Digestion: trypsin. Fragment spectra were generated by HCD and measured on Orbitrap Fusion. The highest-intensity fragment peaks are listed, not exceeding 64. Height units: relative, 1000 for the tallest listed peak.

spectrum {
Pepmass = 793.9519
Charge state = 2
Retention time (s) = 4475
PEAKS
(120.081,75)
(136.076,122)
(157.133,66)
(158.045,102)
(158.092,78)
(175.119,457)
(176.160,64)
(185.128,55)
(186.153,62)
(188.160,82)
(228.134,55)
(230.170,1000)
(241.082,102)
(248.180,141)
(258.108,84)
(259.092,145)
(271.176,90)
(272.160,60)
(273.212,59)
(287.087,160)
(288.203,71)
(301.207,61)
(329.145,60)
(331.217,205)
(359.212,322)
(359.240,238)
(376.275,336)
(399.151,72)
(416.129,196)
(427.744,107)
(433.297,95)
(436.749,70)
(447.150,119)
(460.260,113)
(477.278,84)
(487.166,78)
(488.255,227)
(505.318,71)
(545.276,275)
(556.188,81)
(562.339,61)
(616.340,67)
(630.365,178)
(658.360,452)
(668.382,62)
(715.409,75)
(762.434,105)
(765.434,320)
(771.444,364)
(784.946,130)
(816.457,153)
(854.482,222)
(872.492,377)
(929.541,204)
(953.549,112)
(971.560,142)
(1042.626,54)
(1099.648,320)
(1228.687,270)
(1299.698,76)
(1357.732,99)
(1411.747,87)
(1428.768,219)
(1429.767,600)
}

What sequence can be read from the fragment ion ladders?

For precursor m/z 793.9519 and charge 2+: neutral mass 1585.889 Da.

y ladder as read from the C-terminus, with water plus a proton (19.018) as the base:
y1 175.119: +156.101 = R
y2 288.203: +113.084 = L/I
y3 359.240: +71.037 = A
y5 616.340: +257.100 = maybe A + W, or E + Q; order not shown
y6 715.409: +99.069 = V
y7 816.457: +101.048 = T
y8 929.541: +113.084 = L/I
y9 1042.626: +113.085 = L/I
y10 1099.648: +57.022 = G
y11 1228.687: +129.039 = E
From the last y ion to the intact peptide (MH+): 358.21 = E with the terminal +229.16

Here is the b series, read from the N-terminus and starting from a proton (1.007):
b1 359.212: +358.205 = E with the terminal +229.16
b2 488.255: +129.043 = E
b3 545.276: +57.021 = G
b4 658.360: +113.084 = L/I
b5 771.444: +113.084 = L/I
b6 872.492: +101.048 = T
b7 971.560: +99.068 = V
b? 1299.698: +328.138 = an unread stretch
From the last b ion up to MH+ less water: 269.19 = maybe L/I + R; order not shown

From these steps alone: (tmt)-EEGLLTV(257.100 Da)ALR. Any L could be I.

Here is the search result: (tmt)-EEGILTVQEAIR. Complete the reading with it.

Gap 257.100 -> QE (257.101)
The peptide's calculated mass is 1585.888 Da.

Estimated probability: 0.99
Ion assignments:
175.119  y1
288.203  y2
359.240  y3
616.340  y5
715.409  y6
816.457  y7
929.541  y8
1042.626  y9
1099.648  y10
1228.687  y11
359.212  b1
488.255  b2
545.276  b3
658.360  b4
771.444  b5
872.492  b6
971.560  b7
1299.698  b10
158.092  y1-NH3
271.176  y2-NH3
854.482  b6-H2O
953.549  b7-H2O
331.217  a1
460.260  a2
630.365  a4
784.946  precursor-H2O++
157.133  internal AI-CO
185.128  internal AI
228.134  internal VQ
258.108  internal QE
329.145  internal QEA
230.170  whole tag